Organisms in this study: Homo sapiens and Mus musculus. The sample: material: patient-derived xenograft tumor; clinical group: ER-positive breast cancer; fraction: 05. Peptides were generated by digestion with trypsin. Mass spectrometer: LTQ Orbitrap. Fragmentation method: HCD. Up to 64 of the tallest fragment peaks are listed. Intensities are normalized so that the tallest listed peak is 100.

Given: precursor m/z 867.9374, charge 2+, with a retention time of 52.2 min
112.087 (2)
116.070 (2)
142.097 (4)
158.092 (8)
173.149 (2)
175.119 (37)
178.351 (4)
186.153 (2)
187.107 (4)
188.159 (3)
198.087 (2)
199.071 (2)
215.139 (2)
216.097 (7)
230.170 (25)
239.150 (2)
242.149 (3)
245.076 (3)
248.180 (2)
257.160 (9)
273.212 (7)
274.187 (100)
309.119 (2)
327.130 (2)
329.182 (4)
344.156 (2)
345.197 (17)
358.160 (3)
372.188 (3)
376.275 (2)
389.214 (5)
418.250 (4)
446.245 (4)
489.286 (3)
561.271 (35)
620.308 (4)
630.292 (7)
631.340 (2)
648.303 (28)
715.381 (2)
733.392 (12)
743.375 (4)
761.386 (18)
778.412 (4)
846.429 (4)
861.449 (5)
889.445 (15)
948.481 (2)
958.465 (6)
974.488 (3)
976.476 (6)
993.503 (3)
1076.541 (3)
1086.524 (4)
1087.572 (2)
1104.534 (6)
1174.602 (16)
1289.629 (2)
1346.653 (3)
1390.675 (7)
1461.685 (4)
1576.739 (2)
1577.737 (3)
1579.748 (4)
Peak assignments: 175.119 y1, 274.187 y2, 389.214 y3, 631.340 y5, 846.429 y7, 974.488 y8, 1087.572 y9, 1174.602 y10, 1289.629 y11, 1390.675 y12, 345.197 b1, 446.245 b2, 561.271 b3, 648.303 b4, 761.386 b5, 889.445 b6, 976.476 b7, 1104.534 b8, 1346.653 b10, 1461.685 b11, 158.092 y1-NH3, 257.160 y2-NH3, 372.188 y3-NH3, 630.292 b4-H2O, 743.375 b5-H2O, 958.465 b7-H2O, 1086.524 b8-H2O, 418.250 a2, 620.308 a4, 733.392 a5, 861.449 a6, 948.481 a7, 1076.541 a8, 198.087 int(QS-H2O), 216.097 int(QS), 242.149 int(LQ), 245.076 int(ED), 329.182 int(SLQ), 344.156 int(QSQ), 358.160 int(IED), 112.087 R-NH3 immonium, 230.170 intact tag
Proposed peptides:
1. (+229.16)-DTDSLQSQIEDVR | 99%
PTMs: a TMT 6/10/11-plex tag on the N-terminus | Molecular formula: C68[13C]4H120N19[15N]O29 | Mass error: -1.9 ppm | Explained intensity: 87% | Backbone bonds with an ion: 11 of 12 | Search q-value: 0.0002 | Precursor neutral mass: 1733.860 Da